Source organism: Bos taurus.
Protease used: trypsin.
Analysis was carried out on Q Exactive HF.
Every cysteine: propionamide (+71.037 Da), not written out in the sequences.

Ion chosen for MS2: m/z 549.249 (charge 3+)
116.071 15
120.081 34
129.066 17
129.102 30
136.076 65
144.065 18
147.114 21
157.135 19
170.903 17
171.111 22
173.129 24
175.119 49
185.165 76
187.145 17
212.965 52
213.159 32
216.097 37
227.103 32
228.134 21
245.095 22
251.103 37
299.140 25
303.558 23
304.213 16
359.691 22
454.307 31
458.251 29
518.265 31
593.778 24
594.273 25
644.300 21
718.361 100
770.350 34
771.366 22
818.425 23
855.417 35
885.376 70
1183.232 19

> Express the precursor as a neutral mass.
Take the m/z, subtract 1.00728, multiply what remains by 3, and you get 1644.725 Da.

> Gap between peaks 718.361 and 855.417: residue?
The separation is 137.056, consistent with histidine (H) at residue mass 137.059.

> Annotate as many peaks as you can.
a(1) = 116.071, Imm-Y = 136.076, b(1) = 144.065, y(1) = 175.119, b(2)-H2O = 227.103, y(5)++ = 359.691, y(3) = 458.251, y(9)++ = 593.778, b(6) = 644.300, y(5) = 718.361, y(6) = 855.417

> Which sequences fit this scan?
1. [Acetyl]-TTNTSPM[Oxidation]HPYWPR - 90%

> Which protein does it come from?
EBP cholestenol delta-isomerase (EBP, A0AAA9SXN0), residues 28 to 40.

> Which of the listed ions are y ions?
y1, y3, y5, y6 and y9.

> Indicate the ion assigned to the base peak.
You are looking at y(5) at m/z 718.361, which corresponds to the last 5 residues (PYWPR), charge 1+.